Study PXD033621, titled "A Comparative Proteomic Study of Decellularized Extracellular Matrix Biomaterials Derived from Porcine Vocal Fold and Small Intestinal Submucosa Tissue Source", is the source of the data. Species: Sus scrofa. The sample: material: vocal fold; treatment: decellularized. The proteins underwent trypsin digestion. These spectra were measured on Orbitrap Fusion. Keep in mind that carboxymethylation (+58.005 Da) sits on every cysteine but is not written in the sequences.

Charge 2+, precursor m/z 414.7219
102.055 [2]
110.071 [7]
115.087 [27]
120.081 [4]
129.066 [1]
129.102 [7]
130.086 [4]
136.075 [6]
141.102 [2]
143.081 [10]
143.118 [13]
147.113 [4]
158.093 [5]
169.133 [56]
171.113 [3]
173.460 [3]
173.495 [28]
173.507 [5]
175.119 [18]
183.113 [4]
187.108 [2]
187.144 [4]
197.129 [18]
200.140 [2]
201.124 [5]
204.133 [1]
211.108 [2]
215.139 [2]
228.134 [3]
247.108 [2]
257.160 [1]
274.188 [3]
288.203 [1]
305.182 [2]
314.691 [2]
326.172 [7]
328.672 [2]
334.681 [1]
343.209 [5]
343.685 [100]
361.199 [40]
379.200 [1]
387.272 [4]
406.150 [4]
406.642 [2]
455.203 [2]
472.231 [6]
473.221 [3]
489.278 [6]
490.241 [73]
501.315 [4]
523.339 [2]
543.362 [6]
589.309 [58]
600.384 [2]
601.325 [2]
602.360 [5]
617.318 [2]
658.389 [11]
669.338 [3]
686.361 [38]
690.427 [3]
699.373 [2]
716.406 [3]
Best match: AAPVEWR, 99%
Modified residues: none | Mass error: +0.3 ppm | Matched intensity: 71% | Backbone bonds with an ion: 6 of 6 | Neutral mass: 827.429 Da | Order taken from the database: none
Fragment ions: 102.055 is imm E; 115.087 is a2; 143.081 is b2; 158.093 is y1-NH3; 169.133 is internal PV-CO; 175.119 is y1; 197.129 is internal PV; 326.172 is internal PVE; 334.681 is y5-H2O++; 343.685 is y5++; 361.199 is y2; 379.200 is y6++; 472.231 is y3-H2O; 490.241 is y3; 589.309 is y4; 669.338 is y5-NH3; 686.361 is y5